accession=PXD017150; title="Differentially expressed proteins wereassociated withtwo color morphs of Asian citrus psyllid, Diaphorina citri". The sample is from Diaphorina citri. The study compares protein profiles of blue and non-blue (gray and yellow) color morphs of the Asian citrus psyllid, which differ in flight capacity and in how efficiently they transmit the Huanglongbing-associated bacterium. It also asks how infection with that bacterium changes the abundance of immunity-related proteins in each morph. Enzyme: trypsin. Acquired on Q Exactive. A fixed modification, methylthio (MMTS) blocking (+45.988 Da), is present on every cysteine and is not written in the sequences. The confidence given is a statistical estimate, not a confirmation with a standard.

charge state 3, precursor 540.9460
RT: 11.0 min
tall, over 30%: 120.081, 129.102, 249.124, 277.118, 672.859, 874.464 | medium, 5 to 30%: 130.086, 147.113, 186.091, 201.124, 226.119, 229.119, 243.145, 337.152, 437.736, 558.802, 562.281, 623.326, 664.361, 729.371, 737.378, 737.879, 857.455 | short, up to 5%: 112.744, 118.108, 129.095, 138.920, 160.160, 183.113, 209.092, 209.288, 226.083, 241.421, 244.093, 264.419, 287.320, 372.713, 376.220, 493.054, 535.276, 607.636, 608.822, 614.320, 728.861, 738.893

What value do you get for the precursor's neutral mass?
1619.816 Da; that is (m/z − 1.00728) times 3.

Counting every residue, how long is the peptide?
14 residues in total.

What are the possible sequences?
FEVENKPSKGETQK
Est. probability: 99%

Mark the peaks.
| m/z | ion |
|---|---|
| 147.113 | y1 |
| 376.220 | y3 |
| 562.281 | y5 |
| 874.464 | y8 |
| 437.736 | y8^2 |
| 558.802 | y10^2 |
| 623.326 | y11^2 |
| 672.859 | y12^2 |
| 737.378 | y13^2 |
| 277.118 | b2 |
| 129.102 | y1-H2O |
| 130.086 | y1-NH3 |
| 614.320 | y11-H2O^2 |
| 728.861 | b13-H2O^2 |
| 249.124 | a2 |
| 535.276 | p-NH3^3 |
| 201.124 | internal-EV-CO |
| 226.083 | internal-EN-H2O |
| 229.119 | internal-EV |
| 243.145 | internal-NK |
| 244.093 | internal-EN |
| 120.081 | immonium F |
| 737.879 | y13^2+i |

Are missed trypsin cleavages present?
It contains 1, located after K9.

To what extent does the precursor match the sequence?
The theoretical value, m/z 540.9458, yields a relative error of +0.4 ppm.

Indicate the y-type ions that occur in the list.
y1, y3, y5, y8, y10, y11, y12 and y13.

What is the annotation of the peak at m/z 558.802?
m/z 558.802 = y10^2; the last 10 residues (NKPSKGETQK), charge 2+.